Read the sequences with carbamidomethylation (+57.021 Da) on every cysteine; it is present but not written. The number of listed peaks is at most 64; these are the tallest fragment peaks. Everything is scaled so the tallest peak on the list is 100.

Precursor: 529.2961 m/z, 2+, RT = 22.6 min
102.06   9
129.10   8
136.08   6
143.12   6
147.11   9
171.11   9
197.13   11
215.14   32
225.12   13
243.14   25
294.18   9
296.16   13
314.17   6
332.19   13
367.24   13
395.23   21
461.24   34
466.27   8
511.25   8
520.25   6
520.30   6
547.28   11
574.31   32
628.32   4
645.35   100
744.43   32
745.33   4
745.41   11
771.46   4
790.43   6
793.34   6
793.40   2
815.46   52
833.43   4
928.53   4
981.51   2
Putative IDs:
1. ELAVAIEGQK, probability 99%
PTMs: none | Chemical formula: C46H80N12O16 | Monoisotopic mass: 1056.5815 Da | Cleavages seen: 8 of 9 | Organism: Cicer arietinum | Measured neutral mass: 1056.578 Da | Order not shown by the fragments: G8-Q9
Fragment ions: {"129.10": "y(1)-H2O", "143.12": "internal AV-CO", "147.11": "y(1)", "171.11": "internal AV", "215.14": "a(2)", "243.14": "b(2)", "296.16": "b(3)-H2O", "314.17": "b(3)", "332.19": "y(3)", "395.23": "b(4)-H2O", "461.24": "y(4)", "466.27": "b(5)-H2O", "520.30": "parent-H2O++", "574.31": "y(5)", "628.32": "y(6)-NH3", "645.35": "y(6)", "744.43": "y(7)", "815.46": "y(8)", "928.53": "y(9)"}

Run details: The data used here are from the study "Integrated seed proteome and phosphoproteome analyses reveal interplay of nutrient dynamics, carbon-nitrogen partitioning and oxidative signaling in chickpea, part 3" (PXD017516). Species: Cicer arietinum. Phosphoproteome study of chickpea seeds across three sequential developmental phases (nutrient synthesis, accumulation and utilization), spanning the photoheterotrophic developing seed to mature and germinating seeds. TiO2-enriched phosphopeptides from each phase were analysed in triplicate. Sample details: material: seed; extract: TiO2 phosphopeptide enrichment. The proteins had been digested by trypsin. Tandem mass spectra were obtained on TripleTOF 6600.